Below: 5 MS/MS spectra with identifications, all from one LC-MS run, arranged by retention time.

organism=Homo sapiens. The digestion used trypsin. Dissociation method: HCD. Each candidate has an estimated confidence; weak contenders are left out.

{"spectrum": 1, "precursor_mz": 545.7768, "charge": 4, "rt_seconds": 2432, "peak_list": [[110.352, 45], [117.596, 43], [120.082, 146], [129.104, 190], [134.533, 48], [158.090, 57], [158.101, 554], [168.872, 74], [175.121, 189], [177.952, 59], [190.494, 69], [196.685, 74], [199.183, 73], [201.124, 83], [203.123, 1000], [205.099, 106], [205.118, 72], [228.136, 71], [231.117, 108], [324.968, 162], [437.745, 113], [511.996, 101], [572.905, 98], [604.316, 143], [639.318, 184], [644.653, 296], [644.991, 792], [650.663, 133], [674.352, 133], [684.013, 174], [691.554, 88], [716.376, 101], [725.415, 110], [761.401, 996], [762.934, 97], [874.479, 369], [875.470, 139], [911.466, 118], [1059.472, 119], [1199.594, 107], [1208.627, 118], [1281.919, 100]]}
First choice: MVQEDEKIGFEISENQKR
Confidence: probable
Peaks accounted for: 203.123 [a2]; 761.401 [y6]; 874.479 [y7]; 175.121 [y1]; 120.082 [imm(F)]; 604.316 [y10++]; 650.663 [y16+++]; 674.352 [y5]; 911.466 [y15++]; 437.745 [y7++]; 231.117 [b2]; 205.099 [int(GF)]; 716.376 [y12-NH3++]; 201.124 [int(IS)]; 228.136 [int(VQ)]; 158.090 [y1-NH3]

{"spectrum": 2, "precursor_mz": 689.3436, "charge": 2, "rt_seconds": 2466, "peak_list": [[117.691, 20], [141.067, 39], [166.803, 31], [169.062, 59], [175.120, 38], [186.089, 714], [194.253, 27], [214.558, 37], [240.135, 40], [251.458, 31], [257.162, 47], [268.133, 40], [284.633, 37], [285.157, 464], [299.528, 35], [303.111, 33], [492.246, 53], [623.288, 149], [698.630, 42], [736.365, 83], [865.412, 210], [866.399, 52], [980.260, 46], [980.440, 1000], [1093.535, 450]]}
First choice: ANVIN(deam)EIMSTER
Confidence: secure
Peaks accounted for: 980.440 [y8]; 186.089 [b2]; 285.157 [b3]; 1093.535 [y9]; 865.412 [y7]; 623.288 [y5]; 736.365 [y6]; 169.062 [b2-NH3]; 492.246 [y4]; 257.162 [a3]; 268.133 [b3-NH3]; 175.120 [y1]

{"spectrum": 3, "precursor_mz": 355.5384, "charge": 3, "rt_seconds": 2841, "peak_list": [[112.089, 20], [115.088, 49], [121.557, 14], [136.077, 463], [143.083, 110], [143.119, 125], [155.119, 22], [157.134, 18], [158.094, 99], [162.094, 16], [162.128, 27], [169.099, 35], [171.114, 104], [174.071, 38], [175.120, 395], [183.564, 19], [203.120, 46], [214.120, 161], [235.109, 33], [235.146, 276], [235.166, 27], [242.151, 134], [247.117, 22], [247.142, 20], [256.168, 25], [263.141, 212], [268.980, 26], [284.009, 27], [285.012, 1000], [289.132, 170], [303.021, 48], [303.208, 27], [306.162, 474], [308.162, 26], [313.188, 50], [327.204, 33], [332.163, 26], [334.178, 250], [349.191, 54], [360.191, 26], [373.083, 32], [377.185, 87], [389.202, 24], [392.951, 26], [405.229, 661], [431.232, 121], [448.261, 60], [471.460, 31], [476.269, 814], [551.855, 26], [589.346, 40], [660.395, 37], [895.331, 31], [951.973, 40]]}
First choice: YVAAALAVMR
Confidence: secure
Peaks accounted for: 476.269 [y4]; 405.229 [y3]; 306.162 [y2]; 136.077 [imm(Y)]; 175.120 [y1]; 235.146 [a2]; 334.178 [b3]; 263.141 [b2]; 289.132 [y2-NH3]; 214.120 [int(AAA)]; 242.151 [int(VAA)]; 143.119 [int(VA-CO)]; 143.083 [int(AA)]; 171.114 [int(VA)]; 158.094 [y1-NH3]; 313.188 [int(VAAA)]; 115.088 [int(AA-CO)]; 203.120 [y3++]; 589.346 [b6]; 660.395 [y6]; 327.204 [int(AAAL)]; 256.168 [int(AAL)]; 112.089 [imm(R-NH3)]

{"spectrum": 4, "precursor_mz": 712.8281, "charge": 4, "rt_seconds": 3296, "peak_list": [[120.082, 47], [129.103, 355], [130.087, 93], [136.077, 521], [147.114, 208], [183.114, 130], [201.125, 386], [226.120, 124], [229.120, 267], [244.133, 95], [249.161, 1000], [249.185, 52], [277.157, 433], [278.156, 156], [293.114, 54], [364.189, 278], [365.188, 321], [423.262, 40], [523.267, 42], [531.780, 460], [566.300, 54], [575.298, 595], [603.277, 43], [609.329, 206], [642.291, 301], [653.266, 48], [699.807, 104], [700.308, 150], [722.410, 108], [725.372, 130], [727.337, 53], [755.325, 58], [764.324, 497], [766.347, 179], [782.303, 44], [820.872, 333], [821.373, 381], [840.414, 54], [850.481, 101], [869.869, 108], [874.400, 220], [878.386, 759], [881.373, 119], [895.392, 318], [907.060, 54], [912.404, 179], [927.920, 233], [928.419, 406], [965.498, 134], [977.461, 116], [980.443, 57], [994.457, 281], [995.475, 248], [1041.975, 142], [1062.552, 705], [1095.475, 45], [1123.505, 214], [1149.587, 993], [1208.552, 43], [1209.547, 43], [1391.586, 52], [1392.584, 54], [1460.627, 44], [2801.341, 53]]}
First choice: IDMDKYEVVDIEDGRDDDFNVSMK
Confidence: secure
Peaks accounted for: 878.386 [y15++]; 136.077 [imm(Y)]; 764.324 [y13++]; 928.419 [y16++ 13C]; 201.125 [a2]; 821.373 [y14++ 13C]; 129.103 [y1-H2O]; 820.872 [y14++]; 365.188 [y3]; 895.392 [b7]; 642.291 [y11++]; 994.457 [b8]; 229.120 [b2]; 927.920 [y16++]; 1123.505 [y19++]; 147.114 [y1]; 912.404 [y23+++]; 766.347 [b6]; 278.156 [y2]; 700.308 [y12++ 13C]; 1041.975 [y18++]; 725.372 [y6]; 977.461 [y17++]; 869.869 [y15-NH3++]; 699.807 [y12++]; 244.133 [int(DK)]; 130.087 [y1-NH3]; 755.325 [y13-H2O++]; 293.114 [int(YE)]; 120.082 [imm(F)]; 1209.547 [b10 13C]; 603.277 [b5]; 1208.552 [b10]

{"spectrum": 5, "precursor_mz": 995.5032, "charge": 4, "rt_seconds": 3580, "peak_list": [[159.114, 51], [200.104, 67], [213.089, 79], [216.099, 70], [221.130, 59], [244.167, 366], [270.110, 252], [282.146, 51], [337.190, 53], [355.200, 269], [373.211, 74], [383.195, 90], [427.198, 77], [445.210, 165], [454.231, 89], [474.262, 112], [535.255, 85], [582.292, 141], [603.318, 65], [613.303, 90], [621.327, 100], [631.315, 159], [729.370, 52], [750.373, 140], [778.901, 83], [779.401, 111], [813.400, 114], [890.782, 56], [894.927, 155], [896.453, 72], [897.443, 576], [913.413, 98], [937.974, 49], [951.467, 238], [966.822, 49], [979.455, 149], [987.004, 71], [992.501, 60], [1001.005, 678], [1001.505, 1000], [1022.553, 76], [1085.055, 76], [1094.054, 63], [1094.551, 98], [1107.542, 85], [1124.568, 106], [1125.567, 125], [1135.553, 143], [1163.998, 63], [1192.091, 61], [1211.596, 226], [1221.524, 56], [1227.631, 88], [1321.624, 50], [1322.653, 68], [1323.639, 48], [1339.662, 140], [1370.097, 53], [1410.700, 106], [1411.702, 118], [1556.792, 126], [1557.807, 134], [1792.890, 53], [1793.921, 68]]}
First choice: SVPPSYPPPQDPLNHGQYLVPDGIAQSQVFEFTEPK
Confidence: probable
Peaks accounted for: 897.443 [y7]; 244.167 [y2]; 355.200 [y3-H2O]; 270.110 [int(PDG)]; 1211.596 [y10]; 445.210 [int(PPSY)]; 631.315 [b6]; 582.292 [int(PDGIAQ)]; 750.373 [y6]; 1339.662 [y11]; 1125.567 [y9 13C]; 1411.702 [y12 13C]; 474.262 [y4]; 1410.700 [y12]; 1124.568 [y9]; 621.327 [y5]; 1094.551 [b20++ 13C]; 613.303 [b6-H2O]; 383.195 [int(PDGI)]; 454.231 [int(QDPL)]; 1107.542 [y9-NH3]; 535.255 [int(PPPQD)]; 1085.055 [b20-H2O++]; 373.211 [y3]; 603.318 [y5-H2O]; 1094.054 [b20++]; 1792.890 [y16]; 282.146 [int(PPS)]; 159.114 [a2]; 937.974 [y17-NH3++]